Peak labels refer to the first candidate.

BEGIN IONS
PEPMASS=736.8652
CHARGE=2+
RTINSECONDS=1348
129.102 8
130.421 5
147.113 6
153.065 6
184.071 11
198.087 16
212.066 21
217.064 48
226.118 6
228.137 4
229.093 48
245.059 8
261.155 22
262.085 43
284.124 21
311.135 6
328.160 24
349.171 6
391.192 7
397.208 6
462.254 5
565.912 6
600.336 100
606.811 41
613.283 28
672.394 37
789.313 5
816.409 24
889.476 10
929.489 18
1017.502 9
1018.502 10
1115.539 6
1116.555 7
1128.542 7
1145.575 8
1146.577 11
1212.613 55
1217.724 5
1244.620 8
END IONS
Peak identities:
b2+ 229.09
y6+ 672.39
b3+ 328.16
b2-NH3+ 212.07
y10+ isotope 1146.58
y9+ isotope 1018.50
y9+ 1017.50
y10+ 1145.58
y1-H2O+ 129.10
y11+ 1244.62
y10-NH3+ 1128.54
b3-NH3+ 311.14
y3+ 349.17
y1+ 147.11
y4+ 462.25
Best candidate: NNVQESEPLLSDK
Match confidence: 0.99
Formula: C61H101N17O25
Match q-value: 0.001
Protein's organism: Clostridioides difficile
Stretches of unproven order: E5-E7, P8-L9, S11-D12

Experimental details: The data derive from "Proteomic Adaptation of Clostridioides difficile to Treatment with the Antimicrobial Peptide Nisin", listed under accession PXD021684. Taxonomy: Clostridioides difficile 630. The digest was prepared with trypsin. Fragmentation was done with HCD.